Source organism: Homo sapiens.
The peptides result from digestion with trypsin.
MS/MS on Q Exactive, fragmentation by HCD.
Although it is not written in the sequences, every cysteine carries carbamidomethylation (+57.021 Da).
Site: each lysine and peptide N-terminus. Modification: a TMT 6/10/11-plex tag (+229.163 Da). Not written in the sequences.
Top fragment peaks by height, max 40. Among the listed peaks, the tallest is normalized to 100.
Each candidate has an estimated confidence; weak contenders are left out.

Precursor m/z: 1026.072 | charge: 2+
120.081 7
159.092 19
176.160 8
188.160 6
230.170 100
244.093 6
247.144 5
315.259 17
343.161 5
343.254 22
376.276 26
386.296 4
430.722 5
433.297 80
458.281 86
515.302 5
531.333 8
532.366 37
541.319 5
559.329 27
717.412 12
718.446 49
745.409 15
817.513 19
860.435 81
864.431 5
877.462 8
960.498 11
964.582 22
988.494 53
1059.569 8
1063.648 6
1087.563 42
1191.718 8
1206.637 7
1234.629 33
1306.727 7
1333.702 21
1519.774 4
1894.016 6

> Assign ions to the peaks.
120.081,immonium F
159.092,immonium W
230.170,cleaved tag
244.093,internal DQ
247.144,internal VF
315.259,a1
343.161,internal DQV
343.254,b1
376.276,y1
433.297,y2
458.281,b2
531.333,a3
532.366,y3
541.319,b3-H2O
559.329,b3
717.412,a4
718.446,y4
745.409,b4
817.513,y5
860.435,b5
960.498,a6
964.582,y6
988.494,b6
1059.569,a7
1063.648,y7
1087.563,b7
1191.718,y8
1206.637,a8
1234.629,b8
1306.727,y9
1333.702,b9
1519.774,b10

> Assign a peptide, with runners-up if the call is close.
LDTWDQVFVWVGK
Probability correct: 99%
Other candidates: nothing close

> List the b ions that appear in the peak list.
b1, b2, b3, b4, b5, b6, b7, b8, b9 and b10.